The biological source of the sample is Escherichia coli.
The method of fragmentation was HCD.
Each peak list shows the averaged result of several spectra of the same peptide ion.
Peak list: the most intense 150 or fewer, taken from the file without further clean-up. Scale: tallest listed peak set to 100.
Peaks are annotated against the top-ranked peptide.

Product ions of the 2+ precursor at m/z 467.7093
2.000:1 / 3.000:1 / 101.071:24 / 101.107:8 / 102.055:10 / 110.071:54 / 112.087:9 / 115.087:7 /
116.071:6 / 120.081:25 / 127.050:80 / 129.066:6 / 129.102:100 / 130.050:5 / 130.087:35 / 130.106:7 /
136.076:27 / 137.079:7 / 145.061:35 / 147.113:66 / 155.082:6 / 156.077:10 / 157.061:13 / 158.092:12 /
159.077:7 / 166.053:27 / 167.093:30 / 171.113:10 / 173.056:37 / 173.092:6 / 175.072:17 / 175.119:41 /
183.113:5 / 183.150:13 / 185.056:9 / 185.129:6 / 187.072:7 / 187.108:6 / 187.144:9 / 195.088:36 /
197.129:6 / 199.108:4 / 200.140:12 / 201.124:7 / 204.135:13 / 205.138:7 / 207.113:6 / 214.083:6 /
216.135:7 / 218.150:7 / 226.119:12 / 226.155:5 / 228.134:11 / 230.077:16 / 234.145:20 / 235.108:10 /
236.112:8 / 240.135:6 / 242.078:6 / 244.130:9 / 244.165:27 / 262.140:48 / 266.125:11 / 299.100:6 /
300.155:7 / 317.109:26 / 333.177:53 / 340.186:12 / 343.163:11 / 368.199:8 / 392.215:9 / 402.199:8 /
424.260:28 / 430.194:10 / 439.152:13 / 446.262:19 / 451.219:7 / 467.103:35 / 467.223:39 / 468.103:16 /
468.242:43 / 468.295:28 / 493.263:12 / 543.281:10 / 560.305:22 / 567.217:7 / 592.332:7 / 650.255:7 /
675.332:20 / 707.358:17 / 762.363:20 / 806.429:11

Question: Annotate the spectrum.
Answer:
| m/z | ion |
|---|---|
| 147.113 | y(1) +K |
| 262.140 | y(2) +D |
| 333.177 | y(3) +A |
| 446.262 | y(4) +L |
| 560.305 | y(5) +N |
| 675.332 | y(6) +N[Deamidated] |
| 762.363 | y(7) +S |
| 173.056 | b(2) +GD |
| 129.102 | y(1)-H2O |
| 130.087 | y(1)-NH3 |
| 244.130 | y(2)-H2O |
| 543.281 | y(5)-NH3 |
| 430.194 | y(8)-H2O++ |
| 242.078 | b(3)-H2O |
| 145.061 | a(2) |
| 299.100 | int. SN[Deamidated]N-H2O |
| 300.155 | int. LAD |
| 317.109 | int. SN[Deamidated]N |
| 343.163 | int. N[Deamidated]NL |
| 101.107 | K immonium |
| 130.106 | y(1)-H2O isotope |

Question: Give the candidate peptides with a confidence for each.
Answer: GDSN[Deamidated]NLADK
Posterior probability: 95%

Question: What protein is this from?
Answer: Alanine--tRNA ligase (alaS, P00957), residues 723 to 731.

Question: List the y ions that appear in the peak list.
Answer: y1, y2, y3, y4, y5, y6 and y7.

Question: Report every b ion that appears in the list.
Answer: b2.

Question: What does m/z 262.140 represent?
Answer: The signal at m/z 262.140 is annotated y(2): the last 2 residues (DK), charge 1+.